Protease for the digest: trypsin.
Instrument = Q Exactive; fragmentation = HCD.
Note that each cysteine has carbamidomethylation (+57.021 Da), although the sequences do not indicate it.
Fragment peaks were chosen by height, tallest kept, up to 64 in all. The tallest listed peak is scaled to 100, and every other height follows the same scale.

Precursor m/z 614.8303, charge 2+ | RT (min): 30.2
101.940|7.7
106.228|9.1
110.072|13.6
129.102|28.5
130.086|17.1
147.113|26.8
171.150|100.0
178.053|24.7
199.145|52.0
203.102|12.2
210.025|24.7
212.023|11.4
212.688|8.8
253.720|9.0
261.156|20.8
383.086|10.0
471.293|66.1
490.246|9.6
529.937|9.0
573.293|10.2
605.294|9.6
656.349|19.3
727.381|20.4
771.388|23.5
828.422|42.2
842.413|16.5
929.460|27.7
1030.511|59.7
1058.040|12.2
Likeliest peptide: VVTTGGQDPINK
Match confidence: 99%
Chemical formula: C52H89N15O19
Matched intensity: 64%
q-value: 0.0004
Observed mass: 1227.646 Da
Order not shown by the fragments: G5-D8, P9-I10
Fragment assignments: 129.102 = y(1)-H2O | 130.086 = y(1)-NH3 | 147.113 = y(1) | 171.150 = a(2) | 199.145 = b(2) | 203.102 = int(TT) | 261.156 = y(2) | 471.293 = y(4) | 828.422 = y(8) | 929.460 = y(9) | 1030.511 = y(10)